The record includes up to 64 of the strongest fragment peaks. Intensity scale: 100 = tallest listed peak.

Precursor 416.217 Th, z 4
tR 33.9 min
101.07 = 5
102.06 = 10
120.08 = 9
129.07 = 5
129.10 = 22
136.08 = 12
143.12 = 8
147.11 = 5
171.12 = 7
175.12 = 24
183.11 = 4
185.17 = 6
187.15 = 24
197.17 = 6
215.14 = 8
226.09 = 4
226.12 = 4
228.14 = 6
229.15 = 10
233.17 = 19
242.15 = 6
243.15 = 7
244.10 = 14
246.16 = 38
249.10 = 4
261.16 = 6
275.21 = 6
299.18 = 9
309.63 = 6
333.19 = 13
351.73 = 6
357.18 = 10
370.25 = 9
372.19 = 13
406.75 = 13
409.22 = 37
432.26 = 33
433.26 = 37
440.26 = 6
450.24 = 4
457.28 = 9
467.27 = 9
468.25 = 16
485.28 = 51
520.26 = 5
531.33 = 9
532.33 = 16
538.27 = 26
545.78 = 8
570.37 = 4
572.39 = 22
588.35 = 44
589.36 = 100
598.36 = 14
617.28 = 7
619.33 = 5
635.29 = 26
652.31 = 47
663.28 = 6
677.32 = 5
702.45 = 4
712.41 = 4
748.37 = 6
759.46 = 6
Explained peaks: y1 (147.11); y2 (275.21); y6 (677.32); y10(2+) (545.78); b2 (215.14); y1-18 (129.10); a2 (187.15); immonium E (102.06)
First choice: TLEEVGDKLGDDDKK
Confidence: strong
Mods: none
Formula: C69H116N18O29
Monoisotopic mass: 1660.8156 Da
Explained intensity: 9%
Neutral mass: 1660.839 Da
Likely co-fragmented peptide: AGIGVVASR (2+, m/z 415.25): b2 (129.07); y1 (175.12); b3 (242.15); b4 (299.18); y3 (333.19); y4 (432.26); y5 (531.33); y6 (588.35)

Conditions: Sample details: material: bacterial cells; medium: meat simulation medium; time: exponential growth phase. The proteins underwent trypsin digestion. Measured on Q Exactive HF-X (HCD).